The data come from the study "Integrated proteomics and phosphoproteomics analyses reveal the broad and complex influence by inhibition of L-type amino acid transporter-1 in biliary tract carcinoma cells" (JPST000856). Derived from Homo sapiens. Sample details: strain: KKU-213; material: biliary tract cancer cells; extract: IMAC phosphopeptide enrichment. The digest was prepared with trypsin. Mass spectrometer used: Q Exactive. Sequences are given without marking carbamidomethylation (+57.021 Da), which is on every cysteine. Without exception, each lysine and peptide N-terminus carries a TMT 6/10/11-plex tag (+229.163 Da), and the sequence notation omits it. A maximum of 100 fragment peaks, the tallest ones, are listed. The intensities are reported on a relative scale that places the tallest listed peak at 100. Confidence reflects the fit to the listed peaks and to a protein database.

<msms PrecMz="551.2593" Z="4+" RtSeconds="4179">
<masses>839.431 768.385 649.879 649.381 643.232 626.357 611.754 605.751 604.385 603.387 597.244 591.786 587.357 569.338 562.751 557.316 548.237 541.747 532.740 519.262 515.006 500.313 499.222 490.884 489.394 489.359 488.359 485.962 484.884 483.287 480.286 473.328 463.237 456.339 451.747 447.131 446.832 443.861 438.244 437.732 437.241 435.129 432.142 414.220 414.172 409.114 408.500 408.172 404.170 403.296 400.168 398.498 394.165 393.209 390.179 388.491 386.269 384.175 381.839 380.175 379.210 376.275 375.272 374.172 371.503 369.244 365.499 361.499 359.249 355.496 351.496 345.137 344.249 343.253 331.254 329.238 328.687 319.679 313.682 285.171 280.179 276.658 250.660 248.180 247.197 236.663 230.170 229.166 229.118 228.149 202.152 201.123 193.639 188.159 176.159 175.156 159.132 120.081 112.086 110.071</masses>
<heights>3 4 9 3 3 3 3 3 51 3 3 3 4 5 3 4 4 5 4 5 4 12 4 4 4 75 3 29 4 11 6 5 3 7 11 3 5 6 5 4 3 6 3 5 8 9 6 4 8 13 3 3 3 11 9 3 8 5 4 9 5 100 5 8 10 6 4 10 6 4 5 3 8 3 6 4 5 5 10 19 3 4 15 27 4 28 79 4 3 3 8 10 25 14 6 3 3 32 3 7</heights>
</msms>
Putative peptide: RNWRPY[Phospho]CGM[Oxidation]LS[Phospho]K
Confidence in the match: probable, 85%
Formula: C84[13C]8H148N24[15N]2O28P2S2; Calculated mass: 2201.0082 Da; Precursor mass error: -0.1 ppm; Intensity explained: 28%; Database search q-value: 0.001; Species: Homo sapiens; Precursor neutral mass: 2201.008 Da
What each peak is:
ion	m/z
imm R-NH3	112.09
b1 2+	193.64
intact tag	230.17
b2 2+	250.66
y3-H2O 2+	319.68
y1-NH3	359.25
y1	376.28
b1	386.27
b2-NH3	483.29
b2	500.31
b6 2+	591.79